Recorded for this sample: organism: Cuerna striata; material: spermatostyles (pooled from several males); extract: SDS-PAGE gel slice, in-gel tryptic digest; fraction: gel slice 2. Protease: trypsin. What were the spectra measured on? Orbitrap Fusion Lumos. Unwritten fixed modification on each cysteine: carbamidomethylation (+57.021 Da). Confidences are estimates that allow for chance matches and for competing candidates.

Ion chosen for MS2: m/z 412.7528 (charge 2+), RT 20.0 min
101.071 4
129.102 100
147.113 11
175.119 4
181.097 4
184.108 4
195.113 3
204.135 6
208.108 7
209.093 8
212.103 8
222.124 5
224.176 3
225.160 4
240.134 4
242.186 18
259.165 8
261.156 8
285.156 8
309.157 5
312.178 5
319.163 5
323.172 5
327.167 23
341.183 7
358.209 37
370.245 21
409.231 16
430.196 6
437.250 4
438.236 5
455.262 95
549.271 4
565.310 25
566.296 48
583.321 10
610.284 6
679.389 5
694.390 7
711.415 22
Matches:
1) LKQPPNK | very high
Chemical formula: C37H65N11O10 | Error: -0.7 ppm | Intensity explained: 74% | Cleavages seen: 6 of 6 | Measured neutral mass: 823.491 Da | Residues the ladder does not order: none
Peak labels:
y1-H2O	129.102
y4	455.262
y5-NH3	566.296
y3	358.209
y6	711.415
b3	370.245
b2	242.186
y1	147.113
y5	583.321
int(PN)	212.103
y2	261.156
y6-NH3	694.390
y3-NH3	341.183
y4-NH3	438.236
int(PPN)	309.157
int(QPP)	323.172
y4-H2O	437.250
b2-NH3	225.160
int(PN-CO)	184.108
imm(Q)	101.071
b2-H2O	224.176
int(PP)	195.113